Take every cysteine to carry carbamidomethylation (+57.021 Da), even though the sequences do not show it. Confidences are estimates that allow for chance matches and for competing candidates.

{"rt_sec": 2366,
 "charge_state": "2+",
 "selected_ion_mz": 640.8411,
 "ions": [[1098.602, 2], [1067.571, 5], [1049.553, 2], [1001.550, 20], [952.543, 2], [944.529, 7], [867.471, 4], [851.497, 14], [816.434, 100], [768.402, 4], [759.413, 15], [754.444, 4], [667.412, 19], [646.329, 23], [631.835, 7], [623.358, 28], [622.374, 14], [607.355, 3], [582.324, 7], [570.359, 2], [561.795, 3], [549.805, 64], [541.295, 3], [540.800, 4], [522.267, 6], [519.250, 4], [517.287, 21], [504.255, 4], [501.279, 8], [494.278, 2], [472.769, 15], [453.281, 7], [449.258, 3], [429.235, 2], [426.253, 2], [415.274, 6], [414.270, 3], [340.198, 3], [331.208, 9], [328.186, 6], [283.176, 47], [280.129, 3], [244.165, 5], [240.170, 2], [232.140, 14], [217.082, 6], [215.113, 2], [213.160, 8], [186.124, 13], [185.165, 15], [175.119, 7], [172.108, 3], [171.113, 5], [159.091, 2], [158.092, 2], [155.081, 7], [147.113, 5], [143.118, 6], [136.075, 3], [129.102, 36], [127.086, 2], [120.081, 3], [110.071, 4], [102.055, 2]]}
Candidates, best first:
1. (-17.03)-QAPGKGLEWVGR (99%)
Chemical formula: C58H89N17O16
Calculated mass: 1279.6673 Da
Intensity explained: 66%
Bond coverage: 10 of 11
Order not fixed by the main ion series: Q1-A2
Matched peaks: 816.434 -> y7, 549.805 -> y10(2+), 283.176 -> internal PGK, 646.329 -> y5, 517.287 -> y4, 1001.550 -> y9, 759.413 -> y6, 472.769 -> y8(2+), 232.140 -> y2, 186.124 -> internal GK, 331.208 -> y3, 501.279 -> y9(2+), 175.119 -> y1, 155.081 -> a2, 582.324 -> internal PGKGLE, 944.529 -> y8, 453.281 -> internal PGKGL, 631.835 -> parent-H2O(2+), 143.118 -> internal GL-CO, 522.267 -> b6, 171.113 -> internal GL, 504.255 -> b6-H2O, 540.800 -> y10-H2O(2+), 280.129 -> b3, 541.295 -> y10-NH3(2+), 340.198 -> internal PGKG, 1098.602 -> y10, 215.113 -> y2-NH3, 159.091 -> W immonium, 102.055 -> E immonium, 158.092 -> y1-NH3

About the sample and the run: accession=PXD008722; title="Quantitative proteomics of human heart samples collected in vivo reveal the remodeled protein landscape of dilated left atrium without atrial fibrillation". The analysed material came from Homo sapiens. Deep label-free proteomics of cardiac biopsies taken during mitral valve surgery from patients with mitral valve regurgitation and dilated left atrium but no atrial fibrillation, comparing right atrium, left atrium and left ventricle. These runs cover only right atrial biopsies from three individuals, each pre-fractionated into 12 high-pH fractions. Recorded for this sample: material: right atrium biopsy; clinical group: mitral valve regurgitation; fraction: 4. Enzymatic digestion was performed using trypsin. Fragment spectra were generated by HCD and measured on Q Exactive.